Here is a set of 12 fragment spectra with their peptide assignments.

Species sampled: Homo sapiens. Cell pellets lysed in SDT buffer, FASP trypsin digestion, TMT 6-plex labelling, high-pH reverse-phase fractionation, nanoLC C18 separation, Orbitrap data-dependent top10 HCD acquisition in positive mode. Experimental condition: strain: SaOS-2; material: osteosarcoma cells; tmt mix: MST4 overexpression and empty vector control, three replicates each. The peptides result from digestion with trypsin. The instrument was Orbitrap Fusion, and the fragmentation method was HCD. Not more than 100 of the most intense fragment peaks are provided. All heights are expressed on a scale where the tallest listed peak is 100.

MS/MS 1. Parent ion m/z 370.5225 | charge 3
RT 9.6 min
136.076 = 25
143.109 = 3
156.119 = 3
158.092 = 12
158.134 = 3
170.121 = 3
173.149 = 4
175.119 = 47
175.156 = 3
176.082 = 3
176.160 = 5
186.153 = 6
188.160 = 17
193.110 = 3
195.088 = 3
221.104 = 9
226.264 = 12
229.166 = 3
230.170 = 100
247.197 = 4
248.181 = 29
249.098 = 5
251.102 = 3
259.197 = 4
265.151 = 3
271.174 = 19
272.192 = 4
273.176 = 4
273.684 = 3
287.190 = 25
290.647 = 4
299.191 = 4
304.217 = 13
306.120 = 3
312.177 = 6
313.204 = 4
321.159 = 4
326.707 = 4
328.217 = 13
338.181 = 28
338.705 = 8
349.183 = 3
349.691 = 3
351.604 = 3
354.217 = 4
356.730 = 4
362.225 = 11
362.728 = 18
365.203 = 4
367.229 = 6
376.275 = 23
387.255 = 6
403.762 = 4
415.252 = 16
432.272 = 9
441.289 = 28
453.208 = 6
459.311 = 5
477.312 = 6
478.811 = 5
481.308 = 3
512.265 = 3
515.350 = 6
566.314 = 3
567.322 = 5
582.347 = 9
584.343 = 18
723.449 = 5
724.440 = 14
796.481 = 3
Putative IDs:
1. (tmt)-GQNQDYR	90%
Molecular formula: C43[13C]4H73N14[15N]O16; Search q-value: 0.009; Precursor neutral mass: 1108.546 Da
Peaks accounted for: [(136.076, "immonium Y"), (158.092, "y_1-NH3"), (175.119, "y_1"), (230.170, "tag ion"), (259.197, "a_1"), (287.190, "b_1"), (321.159, "y_2-NH3"), (338.181, "y_2"), (387.255, "a_2"), (415.252, "b_2"), (453.208, "y_3"), (512.265, "b_3-NH3")]

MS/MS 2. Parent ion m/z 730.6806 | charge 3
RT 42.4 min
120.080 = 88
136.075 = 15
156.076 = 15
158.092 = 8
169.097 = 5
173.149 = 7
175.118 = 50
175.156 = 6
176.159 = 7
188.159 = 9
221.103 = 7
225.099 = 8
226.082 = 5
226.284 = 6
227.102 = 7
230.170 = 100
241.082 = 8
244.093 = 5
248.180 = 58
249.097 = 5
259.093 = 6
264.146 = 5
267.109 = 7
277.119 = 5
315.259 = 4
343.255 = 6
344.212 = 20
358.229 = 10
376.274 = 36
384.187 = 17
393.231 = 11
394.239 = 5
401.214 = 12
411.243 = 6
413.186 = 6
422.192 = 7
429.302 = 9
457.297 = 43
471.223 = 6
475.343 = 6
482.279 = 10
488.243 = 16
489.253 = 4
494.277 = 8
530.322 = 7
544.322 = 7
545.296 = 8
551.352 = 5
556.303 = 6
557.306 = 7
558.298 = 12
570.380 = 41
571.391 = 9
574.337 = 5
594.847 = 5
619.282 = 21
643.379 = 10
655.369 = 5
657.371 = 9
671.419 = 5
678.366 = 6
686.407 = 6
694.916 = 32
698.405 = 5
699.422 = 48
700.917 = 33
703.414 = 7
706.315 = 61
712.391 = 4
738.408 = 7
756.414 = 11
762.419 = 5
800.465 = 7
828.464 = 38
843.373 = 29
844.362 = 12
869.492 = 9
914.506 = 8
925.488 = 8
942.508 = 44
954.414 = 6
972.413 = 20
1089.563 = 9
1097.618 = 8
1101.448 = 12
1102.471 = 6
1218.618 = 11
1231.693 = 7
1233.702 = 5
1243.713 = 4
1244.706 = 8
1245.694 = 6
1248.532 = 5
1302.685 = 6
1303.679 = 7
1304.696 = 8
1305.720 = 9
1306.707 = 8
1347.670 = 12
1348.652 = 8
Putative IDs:
1. (tmt)-NLLEENFEEHSMSPER	99%
Molecular formula: C90[13C]4H145N24[15N]O33S; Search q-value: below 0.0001; Precursor neutral mass: 2189.020 Da
Peaks accounted for: [(120.080, "immonium F"), (158.092, "y_1-NH3"), (175.118, "y_1"), (225.099, "int. HS"), (226.082, "int. EN-H2O"), (227.102, "int. PE"), (230.170, "tag ion"), (241.082, "int. EE-H2O"), (244.093, "int. EN"), (249.097, "int. EH-H2O"), (259.093, "int. EE"), (267.109, "int. EH"), (277.119, "int. FE"), (344.212, "b_1"), (384.187, "y_3-NH3"), (401.214, "y_3"), (413.186, "y_7-H2O(2+)"), (422.192, "y_7(2+)"), (429.302, "a_2"), (457.297, "b_2"), (471.223, "y_4-NH3"), (488.243, "y_4"), (570.380, "b_3"), (619.282, "y_5"), (699.422, "b_4"), (706.315, "y_6"), (800.465, "a_5"), (828.464, "b_5"), (843.373, "y_7"), (914.506, "a_6"), (925.488, "b_6-NH3"), (942.508, "b_6"), (954.414, "y_8-H2O"), (972.413, "y_8"), (1089.563, "b_7"), (1101.448, "y_9"), (1218.618, "b_8"), (1248.532, "y_10"), (1347.670, "b_9")]

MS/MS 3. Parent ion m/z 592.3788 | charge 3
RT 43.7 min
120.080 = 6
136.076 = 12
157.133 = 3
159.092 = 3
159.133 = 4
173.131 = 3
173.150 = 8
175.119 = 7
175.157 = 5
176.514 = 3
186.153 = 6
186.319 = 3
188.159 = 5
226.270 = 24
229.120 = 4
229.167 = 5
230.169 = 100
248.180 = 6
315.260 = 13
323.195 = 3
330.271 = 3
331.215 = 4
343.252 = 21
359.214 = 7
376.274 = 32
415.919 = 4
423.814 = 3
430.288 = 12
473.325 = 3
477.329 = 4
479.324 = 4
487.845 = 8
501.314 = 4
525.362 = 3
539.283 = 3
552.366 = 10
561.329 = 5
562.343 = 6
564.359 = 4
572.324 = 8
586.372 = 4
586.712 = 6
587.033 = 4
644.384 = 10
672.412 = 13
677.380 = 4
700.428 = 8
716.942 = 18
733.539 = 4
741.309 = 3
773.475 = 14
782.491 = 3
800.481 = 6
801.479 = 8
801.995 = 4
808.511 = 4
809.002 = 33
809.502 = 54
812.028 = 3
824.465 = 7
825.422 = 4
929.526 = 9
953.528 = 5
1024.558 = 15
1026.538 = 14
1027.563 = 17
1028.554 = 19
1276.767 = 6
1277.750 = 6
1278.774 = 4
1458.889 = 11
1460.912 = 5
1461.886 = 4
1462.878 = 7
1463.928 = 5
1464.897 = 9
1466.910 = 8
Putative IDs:
1. (tmt)-ISLEEQLK(tmt)K(tmt)	99%
Molecular formula: C72[13C]12H146N15[15N]3O22; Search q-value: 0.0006; Precursor neutral mass: 1774.115 Da
Peaks accounted for: [(230.169, "tag ion"), (315.260, "a_1"), (343.252, "b_1"), (376.274, "y_1"), (423.814, "y_3(2+)"), (430.288, "b_2"), (479.324, "y_4-NH3(2+)"), (487.845, "y_4(2+)"), (525.362, "b_3-H2O"), (552.366, "y_5(2+)"), (586.372, "parent-H2O(3+)"), (586.712, "parent-NH3(3+)"), (672.412, "b_4"), (700.428, "b_8(2+)"), (716.942, "y_8(2+)"), (733.539, "y_2"), (929.526, "b_6")]

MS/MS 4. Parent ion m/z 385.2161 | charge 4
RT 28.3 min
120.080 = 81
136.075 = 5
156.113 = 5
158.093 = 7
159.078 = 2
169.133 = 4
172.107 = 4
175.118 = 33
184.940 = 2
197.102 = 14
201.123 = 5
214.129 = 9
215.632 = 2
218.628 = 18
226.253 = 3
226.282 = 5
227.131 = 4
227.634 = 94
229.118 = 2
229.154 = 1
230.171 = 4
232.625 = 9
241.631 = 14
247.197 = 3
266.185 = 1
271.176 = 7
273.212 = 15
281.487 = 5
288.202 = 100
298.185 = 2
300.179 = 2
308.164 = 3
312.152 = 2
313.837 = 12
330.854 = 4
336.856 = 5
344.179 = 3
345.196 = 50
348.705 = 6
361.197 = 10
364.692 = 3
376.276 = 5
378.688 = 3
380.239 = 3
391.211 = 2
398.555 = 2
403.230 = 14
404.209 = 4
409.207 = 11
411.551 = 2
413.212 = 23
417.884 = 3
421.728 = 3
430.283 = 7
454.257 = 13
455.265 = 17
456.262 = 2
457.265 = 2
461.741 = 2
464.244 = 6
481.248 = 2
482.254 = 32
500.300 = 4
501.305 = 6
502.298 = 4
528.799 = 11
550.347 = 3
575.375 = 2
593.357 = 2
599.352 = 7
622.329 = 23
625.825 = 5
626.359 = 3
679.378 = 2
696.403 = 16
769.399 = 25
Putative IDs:
1. (tmt)-DHFGRPPVDIR	99%
Molecular formula: C66[13C]4H109N20[15N]O18; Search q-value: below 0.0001; Precursor neutral mass: 1536.835 Da
Peaks accounted for: [(120.080, "immonium F"), (158.093, "y_1-NH3"), (175.118, "y_1"), (201.123, "int. DI-CO"), (214.129, "int. GR"), (229.118, "int. DI"), (230.171, "tag ion"), (232.625, "b_2-H2O(2+)"), (241.631, "b_2(2+)"), (271.176, "y_2-NH3"), (281.487, "b_5(3+)"), (288.202, "y_2"), (300.179, "y_5(2+)"), (312.152, "int. PVD"), (313.837, "b_6(3+)"), (345.196, "b_1"), (348.705, "y_6(2+)"), (361.197, "int. FGR"), (398.555, "y_10(3+)"), (403.230, "y_3"), (409.207, "int. PPVD"), (413.212, "b_5-NH3(2+)"), (421.728, "b_5(2+)"), (454.257, "a_2"), (455.265, "y_8(2+)"), (461.741, "b_6-NH3(2+)"), (464.244, "b_2-H2O"), (482.254, "b_2"), (502.298, "y_4"), (528.799, "y_9(2+)"), (599.352, "y_5"), (625.825, "b_9(2+)"), (679.378, "y_6-NH3"), (696.403, "y_6")]

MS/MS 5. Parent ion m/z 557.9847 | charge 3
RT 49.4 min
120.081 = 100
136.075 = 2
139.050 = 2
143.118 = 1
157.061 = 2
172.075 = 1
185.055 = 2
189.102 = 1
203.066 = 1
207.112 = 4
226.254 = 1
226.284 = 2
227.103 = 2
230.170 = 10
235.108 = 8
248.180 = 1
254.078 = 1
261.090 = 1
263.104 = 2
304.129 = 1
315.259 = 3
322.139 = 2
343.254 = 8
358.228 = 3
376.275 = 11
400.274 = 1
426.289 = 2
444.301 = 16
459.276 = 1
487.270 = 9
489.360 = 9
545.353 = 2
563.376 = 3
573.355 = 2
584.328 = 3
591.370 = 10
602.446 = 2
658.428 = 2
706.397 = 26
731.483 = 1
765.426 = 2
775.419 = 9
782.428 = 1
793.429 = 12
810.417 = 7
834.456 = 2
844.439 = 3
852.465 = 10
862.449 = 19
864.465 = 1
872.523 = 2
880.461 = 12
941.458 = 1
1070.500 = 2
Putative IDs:
1. (tmt)-QEPPEMELLK(tmt)	90%
Molecular formula: C69[13C]8H128N14[15N]2O22S; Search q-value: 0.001; Precursor neutral mass: 1670.932 Da
Peaks accounted for: [(230.170, "tag ion"), (358.228, "b_1"), (376.275, "y_1"), (459.276, "a_2"), (487.270, "b_2"), (489.360, "y_2"), (584.328, "b_3"), (602.446, "y_3"), (731.483, "y_4"), (782.428, "a_5"), (810.417, "b_5"), (941.458, "b_6"), (1070.500, "b_7")]

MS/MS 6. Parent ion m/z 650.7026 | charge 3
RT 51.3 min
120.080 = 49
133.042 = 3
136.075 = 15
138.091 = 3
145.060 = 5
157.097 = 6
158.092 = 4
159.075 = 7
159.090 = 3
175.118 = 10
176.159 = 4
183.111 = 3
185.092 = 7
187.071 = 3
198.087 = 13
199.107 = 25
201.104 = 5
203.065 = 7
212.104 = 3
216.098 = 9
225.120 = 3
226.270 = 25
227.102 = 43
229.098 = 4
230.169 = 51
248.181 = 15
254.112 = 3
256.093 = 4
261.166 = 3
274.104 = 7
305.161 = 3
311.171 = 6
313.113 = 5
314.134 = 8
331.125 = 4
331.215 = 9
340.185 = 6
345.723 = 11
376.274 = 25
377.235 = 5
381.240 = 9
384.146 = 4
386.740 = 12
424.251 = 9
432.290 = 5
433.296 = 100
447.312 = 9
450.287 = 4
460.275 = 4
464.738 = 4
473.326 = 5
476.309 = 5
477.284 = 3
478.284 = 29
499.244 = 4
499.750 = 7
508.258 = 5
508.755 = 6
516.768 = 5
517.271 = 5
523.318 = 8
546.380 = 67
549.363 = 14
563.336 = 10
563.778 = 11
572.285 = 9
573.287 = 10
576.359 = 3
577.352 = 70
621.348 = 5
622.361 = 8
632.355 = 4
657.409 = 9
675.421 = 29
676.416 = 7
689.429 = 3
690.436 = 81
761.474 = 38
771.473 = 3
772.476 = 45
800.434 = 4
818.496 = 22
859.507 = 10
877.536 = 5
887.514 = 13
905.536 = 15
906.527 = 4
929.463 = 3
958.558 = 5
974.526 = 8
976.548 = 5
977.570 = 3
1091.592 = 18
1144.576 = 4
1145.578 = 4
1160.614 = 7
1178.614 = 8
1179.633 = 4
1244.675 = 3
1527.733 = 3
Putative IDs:
1. (tmt)-TFVLAGSADSPELGK(tmt)	99%
Molecular formula: C82[13C]8H146N18[15N]2O27; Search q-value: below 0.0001; Precursor neutral mass: 1949.086 Da
Peaks accounted for: [(120.080, "immonium F"), (145.060, "int. GS"), (157.097, "int. SP-CO"), (159.075, "int. SA"), (185.092, "int. SP"), (187.071, "int. AD"), (198.087, "int. AGS-H2O"), (199.107, "int. PE-CO"), (203.065, "int. DS"), (216.098, "int. AGS"), (227.102, "int. PE"), (230.169, "tag ion"), (256.093, "int. SAD-H2O"), (274.104, "int. SAD"), (314.134, "int. SPE"), (331.125, "int. GSAD"), (331.215, "b_1"), (340.185, "int. PEL"), (376.274, "y_1"), (386.740, "y_5(2+)"), (433.296, "y_2"), (450.287, "a_2"), (460.275, "b_2-H2O"), (478.284, "b_2"), (546.380, "y_3"), (549.363, "a_3"), (577.352, "b_3"), (657.409, "y_4-H2O"), (675.421, "y_4"), (690.436, "b_4"), (761.474, "b_5"), (772.476, "y_5"), (818.496, "b_6"), (859.507, "y_6"), (877.536, "a_7"), (887.514, "b_7-H2O"), (905.536, "b_7"), (958.558, "b_8-H2O"), (974.526, "y_7"), (976.548, "b_8"), (1091.592, "b_9"), (1160.614, "b_10-H2O"), (1178.614, "b_10")]

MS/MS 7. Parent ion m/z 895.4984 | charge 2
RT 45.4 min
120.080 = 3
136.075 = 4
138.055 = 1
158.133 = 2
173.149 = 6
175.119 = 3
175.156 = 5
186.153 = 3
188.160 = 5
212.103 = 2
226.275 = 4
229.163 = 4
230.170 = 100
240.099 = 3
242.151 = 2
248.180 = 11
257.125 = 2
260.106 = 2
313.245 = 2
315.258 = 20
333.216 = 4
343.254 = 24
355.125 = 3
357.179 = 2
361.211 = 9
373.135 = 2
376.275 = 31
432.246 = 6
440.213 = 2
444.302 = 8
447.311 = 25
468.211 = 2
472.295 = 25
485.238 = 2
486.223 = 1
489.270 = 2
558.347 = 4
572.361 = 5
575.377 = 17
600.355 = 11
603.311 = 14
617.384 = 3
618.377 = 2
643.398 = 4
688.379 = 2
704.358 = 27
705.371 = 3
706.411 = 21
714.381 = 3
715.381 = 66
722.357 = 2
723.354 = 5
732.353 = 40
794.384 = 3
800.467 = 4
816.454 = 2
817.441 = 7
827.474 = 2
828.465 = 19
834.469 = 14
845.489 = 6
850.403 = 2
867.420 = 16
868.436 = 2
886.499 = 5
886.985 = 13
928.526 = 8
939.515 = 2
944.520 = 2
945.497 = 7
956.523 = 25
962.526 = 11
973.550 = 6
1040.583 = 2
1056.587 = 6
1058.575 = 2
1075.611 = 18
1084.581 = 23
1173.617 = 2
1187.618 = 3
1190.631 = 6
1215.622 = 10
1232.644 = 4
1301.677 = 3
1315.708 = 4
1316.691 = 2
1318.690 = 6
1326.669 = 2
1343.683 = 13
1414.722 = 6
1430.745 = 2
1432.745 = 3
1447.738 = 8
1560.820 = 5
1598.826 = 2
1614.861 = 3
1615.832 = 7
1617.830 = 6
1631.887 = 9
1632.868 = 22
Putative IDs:
1. (tmt)-LEQDLQQMQAK(tmt)	99%
Molecular formula: C71[13C]8H134N18[15N]2O24S; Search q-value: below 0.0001; Precursor neutral mass: 1788.982 Da
Peaks accounted for: [(230.170, "tag ion"), (242.151, "int. LQ"), (257.125, "int. QQ"), (260.106, "int. QM"), (315.258, "a_1"), (343.254, "b_1"), (355.125, "int. EQD-H2O"), (357.179, "int. QDL"), (373.135, "int. EQD"), (376.275, "y_1"), (444.302, "a_2"), (447.311, "y_2"), (472.295, "b_2"), (485.238, "int. QDLQ"), (558.347, "y_3-NH3"), (572.361, "a_3"), (600.355, "b_3"), (706.411, "y_4"), (715.381, "b_4"), (800.467, "a_5"), (817.441, "y_5-NH3"), (828.465, "b_5"), (834.469, "y_5"), (886.499, "parent-H2O(2+)"), (886.985, "parent-NH3(2+)"), (928.526, "a_6"), (945.497, "y_6-NH3"), (956.523, "b_6"), (962.526, "y_6"), (1056.587, "a_7"), (1058.575, "y_7-NH3"), (1075.611, "y_7"), (1084.581, "b_7"), (1173.617, "y_8-NH3"), (1190.631, "y_8"), (1215.622, "b_8"), (1301.677, "y_9-NH3"), (1318.690, "y_9"), (1343.683, "b_9"), (1414.722, "b_10"), (1447.738, "y_10")]

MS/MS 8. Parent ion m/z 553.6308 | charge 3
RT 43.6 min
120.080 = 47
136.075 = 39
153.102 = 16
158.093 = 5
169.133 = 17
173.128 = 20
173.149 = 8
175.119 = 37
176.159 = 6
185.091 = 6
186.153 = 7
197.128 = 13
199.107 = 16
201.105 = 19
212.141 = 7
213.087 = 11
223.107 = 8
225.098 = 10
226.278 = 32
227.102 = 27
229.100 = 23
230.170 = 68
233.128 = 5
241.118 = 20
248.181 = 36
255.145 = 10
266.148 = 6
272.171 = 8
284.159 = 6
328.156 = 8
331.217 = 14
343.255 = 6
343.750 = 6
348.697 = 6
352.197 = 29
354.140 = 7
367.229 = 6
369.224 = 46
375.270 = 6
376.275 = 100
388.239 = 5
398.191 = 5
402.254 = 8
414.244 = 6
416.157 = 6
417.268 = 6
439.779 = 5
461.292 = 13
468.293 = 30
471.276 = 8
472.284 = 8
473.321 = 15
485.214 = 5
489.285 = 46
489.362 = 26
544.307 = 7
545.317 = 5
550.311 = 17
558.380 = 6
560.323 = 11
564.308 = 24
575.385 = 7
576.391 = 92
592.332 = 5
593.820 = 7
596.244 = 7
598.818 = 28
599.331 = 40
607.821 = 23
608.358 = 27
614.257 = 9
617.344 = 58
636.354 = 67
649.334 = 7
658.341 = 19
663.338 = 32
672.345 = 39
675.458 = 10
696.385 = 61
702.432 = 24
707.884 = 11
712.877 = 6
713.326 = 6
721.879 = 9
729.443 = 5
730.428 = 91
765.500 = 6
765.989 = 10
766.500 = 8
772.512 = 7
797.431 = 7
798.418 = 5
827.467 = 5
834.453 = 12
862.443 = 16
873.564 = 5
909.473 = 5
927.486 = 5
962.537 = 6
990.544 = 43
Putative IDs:
1. (tmt)-TGTFPETPMVPPR	99%
Molecular formula: C72[13C]4H120N17[15N]O21S; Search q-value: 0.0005; Precursor neutral mass: 1657.871 Da
Peaks accounted for: [(120.080, "immonium F"), (158.093, "y_1-NH3"), (175.119, "y_1"), (230.170, "tag ion"), (255.145, "y_2-NH3"), (272.171, "y_2"), (331.217, "b_1"), (348.697, "y_6(2+)"), (352.197, "y_3-NH3"), (369.224, "y_3"), (388.239, "b_2"), (461.292, "a_3"), (468.293, "y_4"), (471.276, "b_3-H2O"), (489.285, "b_3"), (599.331, "y_5"), (608.358, "a_4"), (636.354, "b_4"), (696.385, "y_6"), (797.431, "y_7"), (834.453, "a_6"), (862.443, "b_6")]

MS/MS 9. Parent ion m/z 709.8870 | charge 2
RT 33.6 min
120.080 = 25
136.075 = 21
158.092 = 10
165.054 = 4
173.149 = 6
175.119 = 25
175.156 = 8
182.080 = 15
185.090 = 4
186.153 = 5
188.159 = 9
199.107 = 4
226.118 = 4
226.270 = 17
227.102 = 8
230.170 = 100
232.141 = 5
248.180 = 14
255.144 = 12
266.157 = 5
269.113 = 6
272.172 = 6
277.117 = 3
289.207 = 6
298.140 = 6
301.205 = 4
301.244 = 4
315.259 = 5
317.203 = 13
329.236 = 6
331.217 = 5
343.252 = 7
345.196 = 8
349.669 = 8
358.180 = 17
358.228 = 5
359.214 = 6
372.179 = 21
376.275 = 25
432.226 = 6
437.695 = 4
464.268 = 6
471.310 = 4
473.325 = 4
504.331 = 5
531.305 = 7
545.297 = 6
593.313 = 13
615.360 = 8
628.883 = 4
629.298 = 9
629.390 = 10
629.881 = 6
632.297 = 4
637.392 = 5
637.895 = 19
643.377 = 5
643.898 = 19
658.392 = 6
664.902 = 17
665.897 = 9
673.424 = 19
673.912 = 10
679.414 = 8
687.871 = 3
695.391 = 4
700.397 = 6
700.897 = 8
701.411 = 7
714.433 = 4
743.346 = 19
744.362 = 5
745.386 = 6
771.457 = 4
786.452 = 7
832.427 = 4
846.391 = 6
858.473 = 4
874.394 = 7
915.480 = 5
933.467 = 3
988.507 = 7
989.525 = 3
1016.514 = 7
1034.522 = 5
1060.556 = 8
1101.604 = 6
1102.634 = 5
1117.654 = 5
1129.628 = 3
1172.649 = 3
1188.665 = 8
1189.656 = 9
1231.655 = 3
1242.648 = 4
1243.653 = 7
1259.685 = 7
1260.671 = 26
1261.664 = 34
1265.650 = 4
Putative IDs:
1. (tmt)-EGESLSTTLPR	90%
Molecular formula: C57[13C]4H104N15[15N]O22; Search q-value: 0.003; Precursor neutral mass: 1417.759 Da
Peaks accounted for: [(158.092, "y_1-NH3"), (175.119, "y_1"), (230.170, "tag ion"), (255.144, "y_2-NH3"), (272.172, "y_2"), (331.217, "a_1"), (359.214, "b_1"), (632.297, "b_4"), (745.386, "b_5"), (832.427, "b_6"), (915.480, "b_7-H2O"), (933.467, "b_7"), (1016.514, "b_8-H2O"), (1034.522, "b_8"), (1060.556, "y_10")]

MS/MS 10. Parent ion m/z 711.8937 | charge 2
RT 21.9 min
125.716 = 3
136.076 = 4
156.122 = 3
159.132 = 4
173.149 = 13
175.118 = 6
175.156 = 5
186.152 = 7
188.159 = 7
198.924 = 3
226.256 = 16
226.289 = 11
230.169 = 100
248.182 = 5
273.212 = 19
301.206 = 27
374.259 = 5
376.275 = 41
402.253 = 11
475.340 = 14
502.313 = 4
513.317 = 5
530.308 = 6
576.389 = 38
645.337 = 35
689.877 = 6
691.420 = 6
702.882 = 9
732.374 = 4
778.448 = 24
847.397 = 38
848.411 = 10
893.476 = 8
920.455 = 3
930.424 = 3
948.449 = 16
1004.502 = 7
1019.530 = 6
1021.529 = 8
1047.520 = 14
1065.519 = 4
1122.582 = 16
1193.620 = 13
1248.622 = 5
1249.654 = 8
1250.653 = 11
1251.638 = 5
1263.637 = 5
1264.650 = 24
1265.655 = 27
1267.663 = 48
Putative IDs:
1. (tmt)-ATQDSDTVK(tmt)	99%
Molecular formula: C54[13C]8H105N13[15N]2O22; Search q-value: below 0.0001; Precursor neutral mass: 1421.773 Da
Peaks accounted for: [(230.169, "tag ion"), (273.212, "a_1"), (301.206, "b_1"), (374.259, "a_2"), (376.275, "y_1"), (402.253, "b_2"), (475.340, "y_2"), (502.313, "a_3"), (530.308, "b_3"), (576.389, "y_3"), (645.337, "b_4"), (691.420, "y_4"), (702.882, "parent-H2O(2+)"), (732.374, "b_5"), (778.448, "y_5"), (847.397, "b_6"), (893.476, "y_6"), (920.455, "a_7"), (930.424, "b_7-H2O"), (948.449, "b_7"), (1004.502, "y_7-NH3"), (1021.529, "y_7"), (1047.520, "b_8"), (1122.582, "y_8")]

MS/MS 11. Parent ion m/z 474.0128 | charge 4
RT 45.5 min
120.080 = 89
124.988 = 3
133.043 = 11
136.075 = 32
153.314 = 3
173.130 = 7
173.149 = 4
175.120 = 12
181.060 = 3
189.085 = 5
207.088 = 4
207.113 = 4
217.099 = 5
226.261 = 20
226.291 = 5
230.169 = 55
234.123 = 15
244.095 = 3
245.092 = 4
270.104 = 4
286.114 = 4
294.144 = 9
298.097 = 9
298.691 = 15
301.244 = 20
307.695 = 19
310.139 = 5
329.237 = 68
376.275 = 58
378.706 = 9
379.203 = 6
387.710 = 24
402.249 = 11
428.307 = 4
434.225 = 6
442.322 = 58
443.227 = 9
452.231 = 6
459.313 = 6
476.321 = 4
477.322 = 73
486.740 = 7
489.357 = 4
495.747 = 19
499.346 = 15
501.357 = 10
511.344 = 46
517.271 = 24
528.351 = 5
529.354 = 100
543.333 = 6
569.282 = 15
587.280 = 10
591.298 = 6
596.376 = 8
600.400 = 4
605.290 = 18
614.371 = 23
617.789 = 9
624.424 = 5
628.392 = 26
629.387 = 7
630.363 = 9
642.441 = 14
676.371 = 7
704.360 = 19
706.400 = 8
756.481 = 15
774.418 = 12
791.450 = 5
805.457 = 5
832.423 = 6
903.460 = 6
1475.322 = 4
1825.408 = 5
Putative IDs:
1. (tmt)-VLSLNFSEC(cam)HTK(tmt)	99%
Molecular formula: C78[13C]8H139N19[15N]2O24S; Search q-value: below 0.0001; Precursor neutral mass: 1892.022 Da
Peaks accounted for: [(120.080, "immonium F"), (133.043, "immonium C(cam)"), (230.169, "tag ion"), (270.104, "int. C(cam)H-CO"), (298.097, "int. C(cam)H"), (298.691, "y_3-H2O(2+)"), (301.244, "a_1"), (307.695, "y_3(2+)"), (329.237, "b_1"), (376.275, "y_1"), (378.706, "y_4-H2O(2+)"), (387.710, "y_4(2+)"), (442.322, "b_2"), (443.227, "y_5-H2O(2+)"), (452.231, "y_5(2+)"), (459.313, "y_2-H2O"), (477.322, "y_2"), (486.740, "y_6-H2O(2+)"), (495.747, "y_6(2+)"), (501.357, "a_3"), (511.344, "b_3-H2O"), (529.354, "b_3"), (569.282, "y_7(2+)"), (596.376, "y_3-H2O"), (617.789, "y_8-NH3(2+)"), (624.424, "b_4-H2O"), (642.441, "b_4"), (756.481, "b_5"), (774.418, "y_4"), (903.460, "y_5")]

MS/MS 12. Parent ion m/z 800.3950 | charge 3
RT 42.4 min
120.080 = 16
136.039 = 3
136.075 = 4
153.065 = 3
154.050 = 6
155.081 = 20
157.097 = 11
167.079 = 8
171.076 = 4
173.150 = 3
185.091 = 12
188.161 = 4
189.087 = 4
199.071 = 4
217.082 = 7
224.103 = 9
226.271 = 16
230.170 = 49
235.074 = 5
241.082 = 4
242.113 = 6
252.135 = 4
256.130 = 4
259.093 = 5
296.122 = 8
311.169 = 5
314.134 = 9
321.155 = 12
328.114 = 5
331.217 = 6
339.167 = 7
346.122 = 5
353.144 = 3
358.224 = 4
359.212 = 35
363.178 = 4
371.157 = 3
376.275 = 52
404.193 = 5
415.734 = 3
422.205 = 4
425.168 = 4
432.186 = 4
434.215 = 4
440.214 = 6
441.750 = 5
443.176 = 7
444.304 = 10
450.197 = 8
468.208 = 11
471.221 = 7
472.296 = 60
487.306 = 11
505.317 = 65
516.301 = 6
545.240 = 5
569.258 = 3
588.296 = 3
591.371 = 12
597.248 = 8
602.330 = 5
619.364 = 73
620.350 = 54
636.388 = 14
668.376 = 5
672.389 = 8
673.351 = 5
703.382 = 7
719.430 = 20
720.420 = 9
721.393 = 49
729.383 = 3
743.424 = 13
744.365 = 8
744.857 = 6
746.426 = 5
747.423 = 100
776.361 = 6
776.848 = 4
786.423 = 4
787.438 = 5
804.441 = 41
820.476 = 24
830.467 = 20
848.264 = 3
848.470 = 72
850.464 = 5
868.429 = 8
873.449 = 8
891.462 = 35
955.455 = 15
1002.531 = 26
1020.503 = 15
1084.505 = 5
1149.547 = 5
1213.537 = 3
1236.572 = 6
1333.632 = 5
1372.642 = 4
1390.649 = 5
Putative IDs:
1. (tmt)-ELFQTPGPSEESM(ox)TDEK(tmt)	99%
Molecular formula: C97[13C]8H165N21[15N]2O38S; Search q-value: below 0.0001; Precursor neutral mass: 2398.163 Da
Peaks accounted for: [(120.080, "immonium F"), (155.081, "int. PG"), (157.097, "int. PS-CO"), (185.091, "int. PS"), (189.087, "int. SE-CO"), (199.071, "int. SE-H2O"), (217.082, "int. SE"), (224.103, "int. GPS-H2O"), (230.170, "tag ion"), (235.074, "int. SM(ox)"), (241.082, "int. EE-H2O"), (242.113, "int. GPS"), (252.135, "int. PGP"), (256.130, "int. TPG"), (259.093, "int. EE"), (296.122, "int. PSE-H2O"), (314.134, "int. PSE"), (328.114, "int. SEE-H2O"), (331.217, "a_1"), (339.167, "int. PGPS"), (346.122, "int. SEE"), (359.212, "b_1"), (371.157, "int. GPSE"), (376.275, "y_1"), (443.176, "int. PSEE"), (444.304, "a_2"), (468.208, "int. PGPSE"), (472.296, "b_2"), (487.306, "y_2-H2O"), (505.317, "y_2"), (591.371, "a_3"), (597.248, "int. PGPSEE"), (602.330, "y_3-H2O"), (619.364, "b_3"), (620.350, "y_3"), (703.382, "y_4-H2O"), (719.430, "a_4"), (721.393, "y_4"), (747.423, "b_4"), (776.361, "y_12(2+)"), (820.476, "a_5"), (830.467, "b_5-H2O"), (848.470, "b_5"), (868.429, "y_5"), (891.462, "y_6-CH4SO"), (955.455, "y_6"), (1002.531, "b_7"), (1020.503, "y_7-CH4SO"), (1084.505, "y_7"), (1149.547, "y_8-CH4SO"), (1213.537, "y_8"), (1236.572, "y_9-CH4SO"), (1333.632, "y_10-CH4SO"), (1390.649, "y_11-CH4SO")]